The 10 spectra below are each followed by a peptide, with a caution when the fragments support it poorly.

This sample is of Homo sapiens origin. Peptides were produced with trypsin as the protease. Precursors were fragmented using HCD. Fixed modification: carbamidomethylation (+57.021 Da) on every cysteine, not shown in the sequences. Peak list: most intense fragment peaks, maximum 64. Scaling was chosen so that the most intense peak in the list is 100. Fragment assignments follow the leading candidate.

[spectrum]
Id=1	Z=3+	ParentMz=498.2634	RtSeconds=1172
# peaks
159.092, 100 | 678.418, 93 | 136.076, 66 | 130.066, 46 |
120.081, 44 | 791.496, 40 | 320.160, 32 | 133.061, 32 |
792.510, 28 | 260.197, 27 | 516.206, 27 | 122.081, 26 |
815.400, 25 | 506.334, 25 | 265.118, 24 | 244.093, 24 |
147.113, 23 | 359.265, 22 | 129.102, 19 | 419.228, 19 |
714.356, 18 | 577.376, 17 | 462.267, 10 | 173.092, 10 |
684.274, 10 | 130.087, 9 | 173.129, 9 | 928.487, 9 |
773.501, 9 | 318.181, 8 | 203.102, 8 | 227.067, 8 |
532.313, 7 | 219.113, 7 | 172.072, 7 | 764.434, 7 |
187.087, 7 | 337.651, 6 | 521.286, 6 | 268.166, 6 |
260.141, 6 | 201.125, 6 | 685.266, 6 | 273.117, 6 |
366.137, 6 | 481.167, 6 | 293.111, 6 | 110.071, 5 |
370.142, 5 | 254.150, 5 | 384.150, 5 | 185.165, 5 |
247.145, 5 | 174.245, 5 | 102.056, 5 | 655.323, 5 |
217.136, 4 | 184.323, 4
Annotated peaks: 147.113: y1 +K, 260.197: y2 +L, 359.265: y3 +V, 506.334: y4 +F, 577.376: y5 +A, 678.418: y6 +T, 791.496: y7 +L, 244.093: b2 +N(deam)Q, 516.206: b5 +GNT, 129.102: y1-H2O, 130.087: y1-NH3, 227.067: b2-NH3, 684.274: b6-H2O, 273.117: a3, 172.072: internal GN, 173.092: internal TA, 219.113: internal AF, 247.145: internal FV, 318.181: internal AFV, 320.160: internal TAF, 419.228: internal TAFV, 120.081: imm F, 159.092: imm W
Assignment: N(deam)QGNTWLTAFVLK
Estimated probability: 60%
Other contenders: NQ(deam)GNTWLTAFVLK, probability 40%
The peaks do not settle the modification site.

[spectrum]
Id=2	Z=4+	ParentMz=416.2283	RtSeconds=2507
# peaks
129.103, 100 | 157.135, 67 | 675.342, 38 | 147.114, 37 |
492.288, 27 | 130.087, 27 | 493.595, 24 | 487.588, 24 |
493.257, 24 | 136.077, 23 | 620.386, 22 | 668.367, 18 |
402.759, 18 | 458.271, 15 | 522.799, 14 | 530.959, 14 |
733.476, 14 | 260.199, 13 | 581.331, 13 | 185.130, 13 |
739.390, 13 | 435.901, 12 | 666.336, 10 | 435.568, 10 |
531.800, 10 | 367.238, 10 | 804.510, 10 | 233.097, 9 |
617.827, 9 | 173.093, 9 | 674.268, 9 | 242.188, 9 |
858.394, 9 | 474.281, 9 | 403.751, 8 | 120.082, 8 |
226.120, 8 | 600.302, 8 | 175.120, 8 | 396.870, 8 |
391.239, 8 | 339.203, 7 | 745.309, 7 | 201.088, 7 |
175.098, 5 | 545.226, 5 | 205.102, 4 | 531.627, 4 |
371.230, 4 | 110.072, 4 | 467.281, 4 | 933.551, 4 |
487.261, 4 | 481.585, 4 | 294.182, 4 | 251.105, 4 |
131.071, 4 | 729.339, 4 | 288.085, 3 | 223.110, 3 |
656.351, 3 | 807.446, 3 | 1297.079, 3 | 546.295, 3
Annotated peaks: 147.114: y1 +K, 260.199: y2 +I, 391.239: y3 +M, 492.288: y4 +T, 620.386: y5 +K, 733.476: y6 +L, 367.238: y6++, 804.510: y7 +A, 402.759: y7++, 933.551: y8 +E, 467.281: y8++, 531.800: y9++ +E, 617.827: y11++ +GD, 675.342: y12++ +D, 739.390: y13++ +K, 493.257: y13+++, 530.959: y14+++ +I, 185.130: b2 +AI, 600.302: b6, 729.339: b7 +E, 858.394: b8 +E, 129.103: y1-H2O, 130.087: y1-NH3, 242.188: y2-H2O, 474.281: y4-H2O, 458.271: y8-H2O++, 522.799: y9-H2O++, 666.336: y12-H2O++, 157.135: a2, 173.093: internal EA-CO, 201.088: internal EA, 205.102: internal TM-CO, 233.097: internal TM, 288.085: internal DGD, 493.595: y13+++ isotope
Assignment: AIKDGDEEALKTMIK
Estimated probability: 99%
Mods: none | Molecular formula: C71H124N18O25S | Calculated mass: 1660.8706 Da | Order not shown by the fragments: G5-D6

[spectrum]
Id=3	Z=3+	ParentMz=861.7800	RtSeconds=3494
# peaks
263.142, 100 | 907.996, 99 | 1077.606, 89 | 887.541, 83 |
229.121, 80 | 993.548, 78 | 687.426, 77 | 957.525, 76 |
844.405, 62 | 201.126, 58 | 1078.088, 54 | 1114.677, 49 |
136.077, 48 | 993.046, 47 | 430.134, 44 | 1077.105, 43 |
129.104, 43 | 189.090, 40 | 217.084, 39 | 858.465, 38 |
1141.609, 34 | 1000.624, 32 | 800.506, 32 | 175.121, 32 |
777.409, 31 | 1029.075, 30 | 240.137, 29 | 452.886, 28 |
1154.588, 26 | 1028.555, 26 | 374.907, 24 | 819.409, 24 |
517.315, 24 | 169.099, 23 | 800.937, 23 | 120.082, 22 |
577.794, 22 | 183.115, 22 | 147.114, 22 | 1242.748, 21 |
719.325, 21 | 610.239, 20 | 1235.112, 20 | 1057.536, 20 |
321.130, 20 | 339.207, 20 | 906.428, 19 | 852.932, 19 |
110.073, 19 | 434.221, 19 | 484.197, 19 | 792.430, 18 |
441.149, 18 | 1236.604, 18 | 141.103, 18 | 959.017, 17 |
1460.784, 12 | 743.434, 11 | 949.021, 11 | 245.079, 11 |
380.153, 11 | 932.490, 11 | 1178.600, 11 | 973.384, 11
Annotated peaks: 175.121: y1 +R, 517.315: y4 +QTL, 687.426: y6 +GL, 800.506: y7 +L, 887.541: y8 +S, 1000.624: y9 +L, 1114.677: y10 +N, 1242.748: y11 +K, 743.434: y13++ +NE, 800.937: y14++ +D, 858.465: y15++ +D, 907.996: y16++ +V, 957.525: y17++ +V, 993.046: y18++ +A, 1028.555: y19++ +A, 1077.105: y20++ +P, 792.430: y14-NH3++, 949.021: y17-NH3++, 240.137: internal PAA, 339.207: internal PAAV, 993.548: y18++ isotope, 1077.606: y20++ isotope
Assignment: (ac)-LDCPAAVVDDNEKNLSLGLQTLR
Estimated probability: 99%
Mods: acetylation on the N-terminus | Molecular formula: C109H183N31O39S | Calculated mass: 2582.3010 Da | Order not shown by the fragments: L1-C3, N11-E12, G18-L19, Q20-L22

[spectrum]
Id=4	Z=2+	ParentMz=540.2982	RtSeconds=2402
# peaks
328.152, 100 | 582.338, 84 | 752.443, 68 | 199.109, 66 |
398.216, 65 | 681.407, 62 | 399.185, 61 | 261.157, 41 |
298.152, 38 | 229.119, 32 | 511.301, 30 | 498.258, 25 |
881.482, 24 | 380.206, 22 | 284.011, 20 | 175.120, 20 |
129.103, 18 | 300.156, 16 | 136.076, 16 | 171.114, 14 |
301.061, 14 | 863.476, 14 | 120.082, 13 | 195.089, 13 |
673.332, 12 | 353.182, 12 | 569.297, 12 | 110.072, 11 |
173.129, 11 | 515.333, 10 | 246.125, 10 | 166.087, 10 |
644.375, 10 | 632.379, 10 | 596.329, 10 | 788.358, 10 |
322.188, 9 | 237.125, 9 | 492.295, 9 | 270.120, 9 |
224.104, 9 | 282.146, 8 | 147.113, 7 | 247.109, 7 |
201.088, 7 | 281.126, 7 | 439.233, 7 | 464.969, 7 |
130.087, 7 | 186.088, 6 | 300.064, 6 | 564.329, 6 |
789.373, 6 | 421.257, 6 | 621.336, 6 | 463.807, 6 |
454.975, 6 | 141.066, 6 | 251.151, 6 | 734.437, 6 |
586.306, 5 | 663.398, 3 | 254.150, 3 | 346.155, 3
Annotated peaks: 147.113: y1 +K, 261.157: y3 +GG, 398.216: y4 +H, 511.301: y5 +I, 582.338: y6 +A, 681.407: y7 +V, 752.443: y8 +A, 881.482: y9 +E, 199.109: b2 +(ac)-GV, 328.152: b3 +E, 399.185: b4 +A, 498.258: b5 +V, 569.297: b6 +A, 129.103: y1-H2O, 130.087: y1-NH3, 380.206: y4-H2O, 863.476: y9-H2O, 171.114: a2, 300.156: a3, 195.089: internal HG, 201.088: internal EA, 229.119: internal VE, 251.151: internal IH, 322.188: internal AIH, 421.257: internal VAIH, 110.072: imm H
Assignment: (ac)-GVEAVAIHGGK
Estimated probability: 99%
Mods: acetylation on the N-terminus | Molecular formula: C47H78N14O15 | Calculated mass: 1078.5771 Da | Order not shown by the fragments: G1-V2

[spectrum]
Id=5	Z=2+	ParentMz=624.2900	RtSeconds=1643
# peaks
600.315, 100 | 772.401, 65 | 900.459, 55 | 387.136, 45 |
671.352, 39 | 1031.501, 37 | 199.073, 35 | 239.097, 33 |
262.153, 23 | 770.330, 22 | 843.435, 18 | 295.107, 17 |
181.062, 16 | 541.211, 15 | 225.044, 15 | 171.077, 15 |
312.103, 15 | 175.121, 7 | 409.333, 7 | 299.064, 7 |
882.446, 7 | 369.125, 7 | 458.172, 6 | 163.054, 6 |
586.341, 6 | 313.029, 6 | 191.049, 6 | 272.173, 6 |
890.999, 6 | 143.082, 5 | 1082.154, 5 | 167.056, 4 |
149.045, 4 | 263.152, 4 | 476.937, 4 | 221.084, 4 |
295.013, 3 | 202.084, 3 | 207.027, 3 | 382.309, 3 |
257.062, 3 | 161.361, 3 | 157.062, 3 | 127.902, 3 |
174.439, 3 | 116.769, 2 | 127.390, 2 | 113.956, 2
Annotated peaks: 175.121: y1 +R, 600.315: y5, 671.352: y6 +A, 772.401: y7 +T, 843.435: y8 +A, 900.459: y9 +G, 1031.501: y10 +M, 882.446: y9-H2O, 199.073: b2-H2O, 387.136: b4-H2O, 458.172: b5-H2O
Assignment: (ac)-SSMGATAPEAQR
Estimated probability: 99%
Mods: acetylation on the N-terminus | Molecular formula: C49H82N16O20S | Calculated mass: 1246.5612 Da | Order not shown by the fragments: S1-S2, P8-Q11

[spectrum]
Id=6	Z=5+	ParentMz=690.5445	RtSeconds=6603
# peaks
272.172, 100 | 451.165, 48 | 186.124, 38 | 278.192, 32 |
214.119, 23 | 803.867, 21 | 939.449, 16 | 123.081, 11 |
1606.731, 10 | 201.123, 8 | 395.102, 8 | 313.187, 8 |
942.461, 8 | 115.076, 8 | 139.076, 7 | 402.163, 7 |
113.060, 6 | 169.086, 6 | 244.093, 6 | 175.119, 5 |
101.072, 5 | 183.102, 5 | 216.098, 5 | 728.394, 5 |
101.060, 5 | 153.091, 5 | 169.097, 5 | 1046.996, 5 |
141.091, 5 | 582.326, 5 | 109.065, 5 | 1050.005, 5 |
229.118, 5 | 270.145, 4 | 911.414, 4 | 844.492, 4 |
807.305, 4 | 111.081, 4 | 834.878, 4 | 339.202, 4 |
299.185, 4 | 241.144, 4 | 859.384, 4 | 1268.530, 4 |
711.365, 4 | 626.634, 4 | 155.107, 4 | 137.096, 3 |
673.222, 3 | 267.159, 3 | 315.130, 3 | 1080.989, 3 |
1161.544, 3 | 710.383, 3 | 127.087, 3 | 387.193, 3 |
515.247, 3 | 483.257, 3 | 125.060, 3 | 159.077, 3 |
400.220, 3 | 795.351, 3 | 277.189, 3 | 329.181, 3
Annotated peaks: 175.119: y1 +R, 272.172: y2 +P, 939.449: y17++, 626.634: y17+++, 1046.996: y19++ +SQ, 214.119: b2 +NV, 313.187: b3 +V, 728.394: b8, 315.130: y6-NH3++, 483.257: b5-H2O, 582.326: b6-H2O, 710.383: b8-H2O, 711.365: b8-NH3, 186.124: a2, 159.077: internal SA, 201.123: internal VT, 216.098: internal SQ, 229.118: internal DI, 244.093: internal QD, 329.181: internal ISQ, 339.202: internal QPL, 400.220: internal LSAQ, 402.163: internal SAQD, 101.072: imm Q
Assignment: NVVTSVAGLSAQDISQPLQNSFIHTGHGDSDPR via the M+1 peak
Estimated probability: 90%
Mods: none | Molecular formula: C146H231N45O52 | Calculated mass: 3446.6815 Da | Order not shown by the fragments: N1-V2, T4-G8, L9-I14, S15-Q16, P17-D31

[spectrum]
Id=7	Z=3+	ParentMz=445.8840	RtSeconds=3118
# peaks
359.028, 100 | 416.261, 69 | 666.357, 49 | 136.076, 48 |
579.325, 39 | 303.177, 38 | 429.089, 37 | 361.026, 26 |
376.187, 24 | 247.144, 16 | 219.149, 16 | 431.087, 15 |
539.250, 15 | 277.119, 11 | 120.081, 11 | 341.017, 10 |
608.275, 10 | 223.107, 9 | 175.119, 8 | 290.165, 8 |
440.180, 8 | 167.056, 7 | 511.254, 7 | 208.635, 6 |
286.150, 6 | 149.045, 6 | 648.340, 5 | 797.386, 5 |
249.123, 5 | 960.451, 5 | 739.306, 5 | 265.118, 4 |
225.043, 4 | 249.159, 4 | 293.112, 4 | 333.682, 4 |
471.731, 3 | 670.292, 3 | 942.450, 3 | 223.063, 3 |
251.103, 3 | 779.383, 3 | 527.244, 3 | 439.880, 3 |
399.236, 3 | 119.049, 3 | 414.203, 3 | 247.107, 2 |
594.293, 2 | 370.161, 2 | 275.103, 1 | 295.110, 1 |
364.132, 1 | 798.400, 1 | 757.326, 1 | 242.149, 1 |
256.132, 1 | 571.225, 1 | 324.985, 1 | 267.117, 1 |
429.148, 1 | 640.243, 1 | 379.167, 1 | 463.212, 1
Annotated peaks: 175.119: y1 +R, 303.177: y2 +Q, 416.261: y3 +L, 208.635: y3++, 579.325: y4 +Y, 290.165: y4++, 666.357: y5 +S, 333.682: y5++, 247.144: b2 +VF, 376.187: b3 +E, 539.250: b4 +Y, 670.292: b5 +M, 757.326: b6 +S, 286.150: y2-NH3, 399.236: y3-NH3, 648.340: y5-H2O, 779.383: y6-H2O, 942.450: y7-H2O, 471.731: y7-H2O++, 739.306: b6-H2O, 219.149: a2, 511.254: a4, 439.880: parent-H2O+++, 223.107: internal SY-CO, 242.149: internal LQ, 249.123: internal FE-CO, 251.103: internal SY, 265.118: internal EY-CO, 267.117: internal YM-CO, 275.103: internal EY-H2O, 277.119: internal FE, 293.112: internal EY, 295.110: internal YM, 440.180: internal FEY, 571.225: internal FEYM, 120.081: imm F, 136.076: imm Y
Assignment: VFEYMSYLQR
Estimated probability: 99%
Mods: none | Molecular formula: C62H90N14O17S | Calculated mass: 1334.6329 Da | Order not shown by the fragments: V1-F2

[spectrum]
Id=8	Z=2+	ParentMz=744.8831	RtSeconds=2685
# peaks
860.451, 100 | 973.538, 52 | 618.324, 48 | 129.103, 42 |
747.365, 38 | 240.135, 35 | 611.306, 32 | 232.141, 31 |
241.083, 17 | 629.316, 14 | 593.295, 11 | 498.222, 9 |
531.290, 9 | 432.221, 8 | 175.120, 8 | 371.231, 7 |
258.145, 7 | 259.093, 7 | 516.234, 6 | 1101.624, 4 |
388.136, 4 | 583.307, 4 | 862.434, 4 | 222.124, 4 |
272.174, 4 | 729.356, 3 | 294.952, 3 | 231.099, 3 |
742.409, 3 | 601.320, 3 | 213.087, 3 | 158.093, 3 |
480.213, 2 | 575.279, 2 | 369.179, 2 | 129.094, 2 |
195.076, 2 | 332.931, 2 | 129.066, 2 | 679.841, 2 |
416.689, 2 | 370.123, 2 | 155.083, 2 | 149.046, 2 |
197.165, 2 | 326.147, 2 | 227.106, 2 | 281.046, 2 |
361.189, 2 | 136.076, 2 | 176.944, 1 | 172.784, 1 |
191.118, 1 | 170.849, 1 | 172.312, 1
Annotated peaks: 175.120: y1 +R, 232.141: y2 +G, 361.189: y3 +E, 432.221: y4 +A, 531.290: y5 +V, 618.324: y6 +S, 747.365: y7 +E, 860.451: y8 +L, 973.538: y9 +I, 1101.624: y10 +K, 259.093: b2 +EE, 388.136: b3 +E, 516.234: b4 +K, 629.316: b5 +I, 742.409: b6 +L, 158.093: y1-NH3, 729.356: y7-H2O, 241.083: b2-H2O, 370.123: b3-H2O, 498.222: b4-H2O, 611.306: b5-H2O, 231.099: a2, 601.320: a5, 240.135: internal EK-H2O, 258.145: internal EK, 371.231: internal EKI
Assignment: EEEKILESVAEGR
Estimated probability: 99%
Mods: none | Molecular formula: C62H105N17O25 | Calculated mass: 1487.7468 Da | Order not shown by the fragments: none

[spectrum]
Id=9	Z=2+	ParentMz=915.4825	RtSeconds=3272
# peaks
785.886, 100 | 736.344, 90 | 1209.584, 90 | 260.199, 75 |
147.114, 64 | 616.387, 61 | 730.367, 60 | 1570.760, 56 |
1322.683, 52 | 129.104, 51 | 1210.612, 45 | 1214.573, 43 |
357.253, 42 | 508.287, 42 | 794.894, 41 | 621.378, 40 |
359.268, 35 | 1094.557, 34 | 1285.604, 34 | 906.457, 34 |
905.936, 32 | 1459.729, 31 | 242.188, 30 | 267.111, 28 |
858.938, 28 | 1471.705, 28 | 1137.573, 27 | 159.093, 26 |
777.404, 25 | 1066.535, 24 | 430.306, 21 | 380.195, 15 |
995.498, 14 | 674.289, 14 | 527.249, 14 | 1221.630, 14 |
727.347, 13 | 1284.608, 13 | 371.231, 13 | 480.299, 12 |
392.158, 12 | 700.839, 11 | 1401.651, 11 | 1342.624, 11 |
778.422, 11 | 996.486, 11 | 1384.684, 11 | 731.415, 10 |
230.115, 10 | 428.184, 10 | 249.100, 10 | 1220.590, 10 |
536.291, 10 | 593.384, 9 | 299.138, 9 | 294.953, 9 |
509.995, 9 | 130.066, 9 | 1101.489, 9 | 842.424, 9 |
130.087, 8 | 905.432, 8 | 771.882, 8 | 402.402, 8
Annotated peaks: 147.114: y1 +K, 260.199: y2 +I, 359.268: y3 +V, 430.306: y4 +A, 616.387: y5 +W, 731.415: y6 +D, 1094.557: y9 +SFE, 1209.584: y10 +D, 1322.683: y11 +I, 1459.729: y12 +H, 730.367: y12++, 794.894: y13++ +E, 858.938: y14++ +K, 242.188: b2 +LK, 371.231: b3 +E, 508.287: b4 +H, 621.378: b5 +I, 1214.573: b10, 700.839: b11++ +W, 1471.705: b12 +A, 736.344: b12++, 1570.760: b13 +V, 785.886: b13++, 842.424: b14++ +I, 129.104: y1-H2O, 130.087: y1-NH3, 727.347: b12-H2O++, 480.299: a4, 593.384: a5, 249.100: internal EH-H2O, 267.111: internal EH, 380.195: internal EHI, 159.093: imm W
Assignment: LKEHIDSFEDWAVIK
Estimated probability: 99%
Mods: none | Molecular formula: C85H128N20O25 | Calculated mass: 1828.9359 Da | Order not shown by the fragments: S7-E9

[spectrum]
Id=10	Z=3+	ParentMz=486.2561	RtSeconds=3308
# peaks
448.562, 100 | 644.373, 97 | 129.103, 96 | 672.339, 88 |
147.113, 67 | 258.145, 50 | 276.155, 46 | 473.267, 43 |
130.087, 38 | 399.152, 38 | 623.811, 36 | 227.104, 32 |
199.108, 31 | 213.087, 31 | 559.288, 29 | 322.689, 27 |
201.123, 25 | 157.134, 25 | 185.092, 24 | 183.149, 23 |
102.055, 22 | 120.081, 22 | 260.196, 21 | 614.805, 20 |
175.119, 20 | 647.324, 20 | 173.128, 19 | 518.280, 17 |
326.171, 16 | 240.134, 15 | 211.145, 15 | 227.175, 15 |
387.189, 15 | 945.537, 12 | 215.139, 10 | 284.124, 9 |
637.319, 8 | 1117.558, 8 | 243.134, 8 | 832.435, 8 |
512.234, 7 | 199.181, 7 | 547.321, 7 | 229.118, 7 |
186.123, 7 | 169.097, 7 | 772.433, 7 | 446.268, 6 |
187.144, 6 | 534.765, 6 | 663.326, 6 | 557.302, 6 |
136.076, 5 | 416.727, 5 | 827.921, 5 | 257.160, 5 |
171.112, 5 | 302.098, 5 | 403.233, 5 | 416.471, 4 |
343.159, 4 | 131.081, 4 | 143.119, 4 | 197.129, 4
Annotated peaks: 147.113: y1 +K, 276.155: y2 +Q(deam), 518.280: y4 +IE, 647.324: y5 +E, 832.435: y7 +GK, 416.727: y7++, 945.537: y8 +L, 473.267: y8++, 1117.558: y10 +GD, 559.288: y10++, 623.811: y11++ +E, 672.339: y12++ +P, 448.562: y12+++, 211.145: b2 +LP, 512.234: b5 +EGD, 129.103: y1-H2O, 130.087: y1-NH3, 258.145: y2-H2O, 387.189: y3-H2O, 614.805: y11-H2O++, 663.326: y12-H2O++, 183.149: a2, 284.124: internal PEG, 302.098: internal EGD, 343.159: internal GDLG, 399.152: internal PEGD, 102.055: imm E
Assignment: LPEGDLGKEIEQ(deam)K
Estimated probability: 99%
Mods: deamidation on Q12 | Molecular formula: C63H105N15O24 | Calculated mass: 1455.7457 Da | Order not shown by the fragments: G4-D5, G7-K8, I10-E11